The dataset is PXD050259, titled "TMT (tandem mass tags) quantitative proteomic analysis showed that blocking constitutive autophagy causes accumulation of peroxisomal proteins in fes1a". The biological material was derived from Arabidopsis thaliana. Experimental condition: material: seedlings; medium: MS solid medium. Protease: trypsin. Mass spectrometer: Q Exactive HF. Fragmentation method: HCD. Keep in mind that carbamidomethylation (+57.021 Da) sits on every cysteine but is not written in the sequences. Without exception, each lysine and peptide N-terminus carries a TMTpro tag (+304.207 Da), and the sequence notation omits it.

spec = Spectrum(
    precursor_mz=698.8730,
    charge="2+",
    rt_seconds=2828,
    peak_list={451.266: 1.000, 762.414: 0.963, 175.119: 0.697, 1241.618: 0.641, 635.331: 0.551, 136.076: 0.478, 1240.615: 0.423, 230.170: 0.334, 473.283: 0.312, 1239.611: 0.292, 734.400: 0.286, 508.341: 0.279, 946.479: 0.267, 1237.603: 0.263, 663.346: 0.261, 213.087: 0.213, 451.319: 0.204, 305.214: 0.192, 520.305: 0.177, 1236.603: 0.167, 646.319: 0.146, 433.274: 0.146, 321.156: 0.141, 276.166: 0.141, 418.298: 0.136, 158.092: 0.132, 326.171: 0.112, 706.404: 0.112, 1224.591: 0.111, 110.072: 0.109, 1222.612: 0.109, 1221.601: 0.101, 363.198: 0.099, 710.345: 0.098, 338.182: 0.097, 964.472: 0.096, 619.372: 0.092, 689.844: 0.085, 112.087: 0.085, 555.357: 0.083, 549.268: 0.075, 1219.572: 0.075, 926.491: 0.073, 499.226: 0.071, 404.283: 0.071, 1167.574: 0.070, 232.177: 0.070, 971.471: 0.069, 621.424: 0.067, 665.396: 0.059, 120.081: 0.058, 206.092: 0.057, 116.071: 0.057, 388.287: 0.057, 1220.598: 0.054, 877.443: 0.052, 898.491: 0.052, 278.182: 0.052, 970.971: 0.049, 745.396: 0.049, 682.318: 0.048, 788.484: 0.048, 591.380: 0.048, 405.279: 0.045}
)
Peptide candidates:
1) QSDVPDIYR (confidence 99%)
Modified residues: only the fixed ones
Calculated mass: 1395.7319 Da
Precursor error: -0.3 ppm
Matched intensity: 53%
Precursor neutral mass: 1395.731 Da
Order not shown by the fragments: P5-D6
Annotation: Imm-R-NH3 (112.087); Imm-Y (136.076); y(1)-NH3+ (158.092); y(1)+ (175.119); internal PD (213.087); intact tag (305.214); y(2)-NH3+ (321.156); internal PDI (326.171); y(2)+ (338.182); a(1)+ (405.279); b(1)+ (433.274); y(3)+ (451.266); b(2)+ (520.305); y(4)-NH3+ (549.268); b(3)+ (635.331); y(5)-NH3+ (646.319); y(5)+ (663.346); b(4)+ (734.400); y(6)+ (762.414); y(7)+ (877.443); b(6)+ (946.479); y(8)+ (964.472)
Looks chimeric with: SQVSGYM[Oxidation]GDDDLGK, 3+, precursor 699.35. Ions: y(1)+ (451.319); y(2)+ (508.341); b(3)+ (619.372); y(3)+ (621.424); b(4)+ (706.404); b(6)+ (926.491)